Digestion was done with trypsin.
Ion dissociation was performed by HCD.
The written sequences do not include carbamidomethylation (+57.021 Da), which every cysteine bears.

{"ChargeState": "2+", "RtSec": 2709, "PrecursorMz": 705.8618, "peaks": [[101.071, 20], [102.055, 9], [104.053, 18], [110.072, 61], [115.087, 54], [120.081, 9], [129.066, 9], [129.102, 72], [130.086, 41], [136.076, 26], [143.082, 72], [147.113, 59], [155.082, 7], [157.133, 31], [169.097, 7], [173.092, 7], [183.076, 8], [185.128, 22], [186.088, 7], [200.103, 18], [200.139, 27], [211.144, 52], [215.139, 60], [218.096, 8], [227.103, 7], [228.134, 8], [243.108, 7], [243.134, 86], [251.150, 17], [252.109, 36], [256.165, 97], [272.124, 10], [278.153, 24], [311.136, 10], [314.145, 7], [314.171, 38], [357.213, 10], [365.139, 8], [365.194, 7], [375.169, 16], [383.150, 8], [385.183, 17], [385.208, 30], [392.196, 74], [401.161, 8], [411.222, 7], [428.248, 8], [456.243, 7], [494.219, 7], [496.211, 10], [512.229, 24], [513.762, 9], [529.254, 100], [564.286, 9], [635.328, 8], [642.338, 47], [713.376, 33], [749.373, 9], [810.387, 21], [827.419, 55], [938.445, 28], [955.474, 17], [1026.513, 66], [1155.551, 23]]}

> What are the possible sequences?
AALEAQNALHNMK
Estimated probability: 99%

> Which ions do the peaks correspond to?
101.071 imm(Q), 102.055 imm(E), 104.053 imm(M), 110.072 imm(H), 115.087 a2, 129.102 y1-H2O, 130.086 y1-NH3, 143.082 b2, 147.113 y1, 157.133 AL-CO internal, 185.128 AL internal, 186.088 NA internal, 200.103 AQ internal, 215.139 LE-CO internal, 243.108 QN internal, 243.134 LE internal, 251.150 LH internal, 252.109 HN internal, 256.165 b3, 278.153 y2, 314.145 AQN internal, 314.171 ALE internal, 357.213 a4, 365.194 LHN internal, 375.169 y3-NH3, 383.150 HNM internal, 385.183 AQNA internal, 385.208 b4, 392.196 y3, 428.248 a5, 456.243 b5, 512.229 y4-NH3, 513.762 y9++, 529.254 y4, 642.338 y5, 713.376 y6, 810.387 y7-NH3, 827.419 y7, 938.445 y8-NH3, 955.474 y8, 1026.513 y9, 1155.551 y10